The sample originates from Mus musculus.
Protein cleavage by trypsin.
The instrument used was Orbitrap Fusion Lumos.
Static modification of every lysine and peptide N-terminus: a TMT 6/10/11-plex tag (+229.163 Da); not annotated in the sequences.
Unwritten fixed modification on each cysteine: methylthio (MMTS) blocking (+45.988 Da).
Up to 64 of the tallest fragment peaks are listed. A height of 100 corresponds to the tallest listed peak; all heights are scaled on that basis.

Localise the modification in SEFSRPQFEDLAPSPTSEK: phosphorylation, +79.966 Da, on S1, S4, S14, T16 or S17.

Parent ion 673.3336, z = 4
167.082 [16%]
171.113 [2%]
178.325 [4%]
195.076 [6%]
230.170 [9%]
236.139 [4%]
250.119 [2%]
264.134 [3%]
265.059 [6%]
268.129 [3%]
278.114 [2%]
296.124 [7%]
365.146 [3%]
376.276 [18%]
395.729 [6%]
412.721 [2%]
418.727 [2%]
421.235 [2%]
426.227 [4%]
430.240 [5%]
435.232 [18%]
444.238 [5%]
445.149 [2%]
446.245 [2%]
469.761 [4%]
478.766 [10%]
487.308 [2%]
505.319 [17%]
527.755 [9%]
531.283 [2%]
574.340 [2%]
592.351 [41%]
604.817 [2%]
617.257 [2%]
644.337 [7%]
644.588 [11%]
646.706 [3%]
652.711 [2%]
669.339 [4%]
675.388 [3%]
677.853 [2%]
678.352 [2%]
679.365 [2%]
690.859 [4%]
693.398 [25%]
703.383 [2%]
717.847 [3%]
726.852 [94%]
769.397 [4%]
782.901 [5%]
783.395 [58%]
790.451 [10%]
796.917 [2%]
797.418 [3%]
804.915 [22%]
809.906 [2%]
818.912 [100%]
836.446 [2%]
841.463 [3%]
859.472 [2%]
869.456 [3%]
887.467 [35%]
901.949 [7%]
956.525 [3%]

Localized to S14: SEFSRPQFEDLAPS(ph)PTSEK. The signal assigned to y5++ at 395.729, y4 at 693.398 and y5 at 790.451 is compatible with S14 and not with T16. For y3 at 592.351, y4 at 693.398 and y5 at 790.451, S14 gives a match and placement on S17 gives none. Looking at b10++ at 726.852, b11++ at 783.395 and b12++ at 818.912, the match is with S14, not with S4.

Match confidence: almost certain
What each peak is:
ion	m/z
y1	376.276
y2	505.319
y3	592.351
y4	693.398
y5	790.451
y5++	395.729
y7++	527.755
b2	446.245
b5	836.446
b5++	418.727
b7++	531.283
b8++	604.817
b9++	669.339
b10++	726.852
b11++	783.395
b12++	818.912
y2-H2O	487.308
y3-H2O	574.340
y4-H2O	675.388
y6-H3PO4	859.472
y6-H3PO4++	430.240
y7-H3PO4	956.525
y7-H3PO4++	478.766
b10-H2O++	717.847
b12-H2O++	809.906
b14-H3PO4++	901.949
internal PS(ph)	265.059
internal PQFED	617.257
whole tag	230.170